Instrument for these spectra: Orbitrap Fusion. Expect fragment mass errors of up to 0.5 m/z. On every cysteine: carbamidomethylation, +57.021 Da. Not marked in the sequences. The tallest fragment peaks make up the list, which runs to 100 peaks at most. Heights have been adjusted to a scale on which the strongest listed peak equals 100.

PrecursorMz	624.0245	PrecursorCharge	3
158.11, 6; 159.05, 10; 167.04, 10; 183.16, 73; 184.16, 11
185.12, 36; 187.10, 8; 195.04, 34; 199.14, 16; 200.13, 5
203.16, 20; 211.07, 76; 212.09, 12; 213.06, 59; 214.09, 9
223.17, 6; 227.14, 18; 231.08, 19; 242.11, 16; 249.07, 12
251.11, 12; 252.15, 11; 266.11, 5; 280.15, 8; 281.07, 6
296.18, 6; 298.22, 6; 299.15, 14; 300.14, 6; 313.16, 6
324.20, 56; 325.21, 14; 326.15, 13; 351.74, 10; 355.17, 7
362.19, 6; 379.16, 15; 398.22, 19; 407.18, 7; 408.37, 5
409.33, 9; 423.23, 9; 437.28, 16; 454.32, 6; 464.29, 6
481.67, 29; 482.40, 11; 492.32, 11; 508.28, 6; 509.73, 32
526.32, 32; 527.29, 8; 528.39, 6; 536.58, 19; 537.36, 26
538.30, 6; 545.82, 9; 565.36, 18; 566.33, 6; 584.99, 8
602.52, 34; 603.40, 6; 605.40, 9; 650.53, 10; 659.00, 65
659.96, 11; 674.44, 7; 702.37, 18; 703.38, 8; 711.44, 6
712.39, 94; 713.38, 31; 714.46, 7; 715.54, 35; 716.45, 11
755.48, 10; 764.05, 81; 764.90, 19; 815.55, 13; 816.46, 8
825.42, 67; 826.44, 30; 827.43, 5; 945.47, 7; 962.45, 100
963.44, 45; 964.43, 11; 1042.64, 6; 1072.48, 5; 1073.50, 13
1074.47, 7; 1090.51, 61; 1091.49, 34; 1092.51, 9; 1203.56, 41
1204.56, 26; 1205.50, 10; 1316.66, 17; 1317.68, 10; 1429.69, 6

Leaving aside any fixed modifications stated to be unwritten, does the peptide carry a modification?
Yes. Mods: a heavy SILAC label on R15.

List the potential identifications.
ETLPLLLQHLWQVNR(+10) 99%

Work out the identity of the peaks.
185.12 is y1, 299.15 is y2, 398.22 is y3, 526.32 is y4, 712.39 is y5, 825.42 is y6, 962.45 is y7, 481.67 is y7 2+, 1090.51 is y8, 545.82 is y8 2+, 1203.56 is y9, 602.52 is y9 2+, 1316.66 is y10, 659.00 is y10 2+, 1429.69 is y11, 715.54 is y11 2+, 764.05 is y12 2+, 509.73 is y12 3+, 231.08 is b2, 167.04 is y1-H2O, 508.28 is y4-H2O, 945.47 is y7-NH3, 1073.50 is y8-NH3, 213.06 is b2-H2O, 423.23 is b4-H2O, 203.16 is a2, 159.05 is immonium W, 527.29 is y4 isotope, 713.38 is y5 isotope, 826.44 is y6 isotope, 963.44 is y7 isotope, 1074.47 is y8-NH3 isotope, 1091.49 is y8 isotope, 1204.56 is y9 isotope, 1317.68 is y10 isotope